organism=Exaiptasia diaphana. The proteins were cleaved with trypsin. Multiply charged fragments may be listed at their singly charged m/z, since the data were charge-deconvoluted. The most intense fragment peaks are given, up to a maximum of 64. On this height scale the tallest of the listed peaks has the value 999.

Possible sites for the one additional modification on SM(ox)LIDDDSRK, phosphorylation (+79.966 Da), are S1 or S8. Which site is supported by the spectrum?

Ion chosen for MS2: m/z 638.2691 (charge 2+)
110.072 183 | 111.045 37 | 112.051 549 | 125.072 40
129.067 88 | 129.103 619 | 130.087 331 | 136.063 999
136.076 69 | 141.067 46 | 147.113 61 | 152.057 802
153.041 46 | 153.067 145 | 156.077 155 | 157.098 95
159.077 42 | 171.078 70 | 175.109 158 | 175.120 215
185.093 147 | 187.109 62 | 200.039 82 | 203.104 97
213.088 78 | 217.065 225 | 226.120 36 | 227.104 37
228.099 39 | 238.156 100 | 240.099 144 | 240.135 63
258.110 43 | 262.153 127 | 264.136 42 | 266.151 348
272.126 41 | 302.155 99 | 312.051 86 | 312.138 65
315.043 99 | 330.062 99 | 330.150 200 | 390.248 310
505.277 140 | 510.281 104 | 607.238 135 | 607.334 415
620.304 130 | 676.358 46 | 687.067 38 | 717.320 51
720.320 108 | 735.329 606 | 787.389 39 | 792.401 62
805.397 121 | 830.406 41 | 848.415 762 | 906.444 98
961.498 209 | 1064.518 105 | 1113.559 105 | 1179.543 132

On the basis of y_3 at 390.248, y_6 at 735.329 and y_7 at 848.415, the site that fits is S1, not S8. The site turns out to be S1: S(ph)M(ox)LIDDDSRK.

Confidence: 0.99
Annotated peaks: 147.113 = y_1, 390.248 = y_3, 505.277 = y_4, 620.304 = y_5, 735.329 = y_6, 848.415 = y_7, 961.498 = y_8, 315.043 = b_2, 129.103 = y_1-H2O, 130.087 = y_1-NH3, 717.320 = y_6-H2O, 830.406 = y_7-H2O, 217.065 = b_2-H3PO4, 330.150 = b_3-H3PO4